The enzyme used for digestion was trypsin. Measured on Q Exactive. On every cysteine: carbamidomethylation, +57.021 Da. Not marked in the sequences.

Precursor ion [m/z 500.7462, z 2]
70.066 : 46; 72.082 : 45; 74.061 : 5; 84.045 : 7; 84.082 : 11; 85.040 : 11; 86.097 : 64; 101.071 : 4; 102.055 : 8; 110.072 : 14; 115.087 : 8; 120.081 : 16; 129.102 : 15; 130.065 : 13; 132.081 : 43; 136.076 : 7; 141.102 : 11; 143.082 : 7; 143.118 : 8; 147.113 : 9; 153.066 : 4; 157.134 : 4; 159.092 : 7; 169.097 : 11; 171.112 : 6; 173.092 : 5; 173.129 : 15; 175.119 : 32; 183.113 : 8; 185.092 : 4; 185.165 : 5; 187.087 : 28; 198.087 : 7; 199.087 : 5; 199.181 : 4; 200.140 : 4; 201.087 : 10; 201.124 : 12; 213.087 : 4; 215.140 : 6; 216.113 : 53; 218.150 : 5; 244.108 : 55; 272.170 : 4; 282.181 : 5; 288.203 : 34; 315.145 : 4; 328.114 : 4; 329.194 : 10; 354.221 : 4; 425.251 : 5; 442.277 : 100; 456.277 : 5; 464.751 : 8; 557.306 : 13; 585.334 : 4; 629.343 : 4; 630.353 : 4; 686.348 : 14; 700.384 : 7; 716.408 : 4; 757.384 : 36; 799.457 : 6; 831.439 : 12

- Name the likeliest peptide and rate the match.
  GWAEDPAVR
Estimated confidence: 0.99

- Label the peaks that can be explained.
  {"175.12": "y_1", "442.28": "y_4", "557.31": "y_5", "686.35": "y_6", "757.38": "y_7", "244.11": "b_2", "315.15": "b_3", "425.25": "y_4-NH3", "216.11": "a_2", "141.10": "int PA-CO", "143.12": "int AV-CO", "169.10": "int PA", "171.11": "int AV", "173.09": "int AE-CO", "185.09": "int DP-CO", "201.09": "int AE", "213.09": "int DP", "70.07": "imm. P", "72.08": "imm. V", "84.05": "imm. E-H2O", "102.06": "imm. E", "159.09": "imm. W"}

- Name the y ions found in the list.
  y1, y4, y5, y6 and y7.